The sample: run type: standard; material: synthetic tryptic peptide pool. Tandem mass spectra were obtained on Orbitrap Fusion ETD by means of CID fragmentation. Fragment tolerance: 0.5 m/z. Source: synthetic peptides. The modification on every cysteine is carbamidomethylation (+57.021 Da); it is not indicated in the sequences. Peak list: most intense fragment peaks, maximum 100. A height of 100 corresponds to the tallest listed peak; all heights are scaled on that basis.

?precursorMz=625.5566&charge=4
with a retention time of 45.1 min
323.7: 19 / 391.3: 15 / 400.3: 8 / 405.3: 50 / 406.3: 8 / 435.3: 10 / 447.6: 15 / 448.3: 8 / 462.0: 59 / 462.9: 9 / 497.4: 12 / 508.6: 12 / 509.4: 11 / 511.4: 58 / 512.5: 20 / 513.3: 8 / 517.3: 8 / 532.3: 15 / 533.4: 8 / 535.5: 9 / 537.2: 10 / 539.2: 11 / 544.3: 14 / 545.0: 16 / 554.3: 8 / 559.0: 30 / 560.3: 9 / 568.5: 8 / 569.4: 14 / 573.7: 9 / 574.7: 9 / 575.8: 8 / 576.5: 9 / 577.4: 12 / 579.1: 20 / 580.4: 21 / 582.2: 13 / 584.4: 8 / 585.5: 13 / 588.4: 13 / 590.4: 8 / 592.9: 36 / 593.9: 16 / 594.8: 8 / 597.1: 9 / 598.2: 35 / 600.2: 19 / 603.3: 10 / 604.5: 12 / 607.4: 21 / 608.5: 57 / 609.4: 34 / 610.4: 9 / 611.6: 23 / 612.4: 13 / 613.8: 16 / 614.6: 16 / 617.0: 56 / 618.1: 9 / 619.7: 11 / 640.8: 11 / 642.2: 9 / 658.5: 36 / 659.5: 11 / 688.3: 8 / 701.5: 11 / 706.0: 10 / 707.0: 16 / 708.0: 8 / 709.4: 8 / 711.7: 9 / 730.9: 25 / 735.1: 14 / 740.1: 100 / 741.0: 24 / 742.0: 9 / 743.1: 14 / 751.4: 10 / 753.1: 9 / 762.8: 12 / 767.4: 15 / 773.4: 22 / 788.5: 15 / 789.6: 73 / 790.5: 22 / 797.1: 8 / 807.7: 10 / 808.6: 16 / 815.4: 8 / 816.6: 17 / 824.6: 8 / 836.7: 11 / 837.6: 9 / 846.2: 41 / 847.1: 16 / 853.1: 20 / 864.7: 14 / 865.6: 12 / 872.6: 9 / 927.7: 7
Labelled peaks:
b6++: 405.3
b7++: 462.0
b8++: 511.4
y5: 517.3
b4: 532.3
y10++ or b13+++: 544.3
b9++: 592.9
y12++: 658.5
b11++: 707.0
y13++: 740.1
y14++: 789.6
y15++: 846.2
y16++: 927.7
Call: HCPHNYLVYVEAFSQHAITGR
Probability: 99%
Modifications: only the fixed ones
Elemental formula: C112H163N33O31S
Calculated monoisotopic mass: 2498.1913 Da
Precursor error: +2.4 ppm
Cleavages seen: 8 of 20
Order not fixed by the main ion series: H1-H4, V10-E11, A12-H16, A17-R21